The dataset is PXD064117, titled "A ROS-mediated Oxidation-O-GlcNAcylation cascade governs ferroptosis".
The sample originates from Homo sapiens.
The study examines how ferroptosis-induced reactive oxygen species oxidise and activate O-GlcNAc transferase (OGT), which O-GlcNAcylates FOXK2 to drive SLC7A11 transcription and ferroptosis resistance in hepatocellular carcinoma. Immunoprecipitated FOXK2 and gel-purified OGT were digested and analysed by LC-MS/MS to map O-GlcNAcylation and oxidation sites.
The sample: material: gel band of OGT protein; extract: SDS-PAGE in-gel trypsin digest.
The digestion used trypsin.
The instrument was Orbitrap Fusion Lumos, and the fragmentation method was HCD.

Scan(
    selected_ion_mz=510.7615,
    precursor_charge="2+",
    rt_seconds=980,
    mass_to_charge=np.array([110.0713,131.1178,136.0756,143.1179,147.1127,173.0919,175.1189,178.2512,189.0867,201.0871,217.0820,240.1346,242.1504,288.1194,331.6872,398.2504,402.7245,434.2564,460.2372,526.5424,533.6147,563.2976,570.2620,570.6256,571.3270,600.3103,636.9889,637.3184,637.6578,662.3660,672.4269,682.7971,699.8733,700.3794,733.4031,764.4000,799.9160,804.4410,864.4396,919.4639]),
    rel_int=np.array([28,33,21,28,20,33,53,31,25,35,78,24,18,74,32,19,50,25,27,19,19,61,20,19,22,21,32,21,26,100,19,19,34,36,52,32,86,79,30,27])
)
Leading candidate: TDAAVEMKR (prob. 0.99)
PTMs: none
Chemical formula: C41H73N13O15S
Explained intensity: 49%
Backbone bonds with an ion: 7 of 8
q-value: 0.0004
From protein: Drebrin (DBN1, Q16643)
Position in protein: 166-174
Assignments: y(1) 175.1189 | y(3) 434.2564 | y(4) 563.2976 | y(5) 662.3660 | y(5)^2 331.6872 | y(6) 733.4031 | y(7) 804.4410 | y(7)^2 402.7245 | y(8) 919.4639 | y(8)^2 460.2372 | b(2) 217.0820 | b(3) 288.1194 | a(2) 189.0867 | internal AAV 242.1504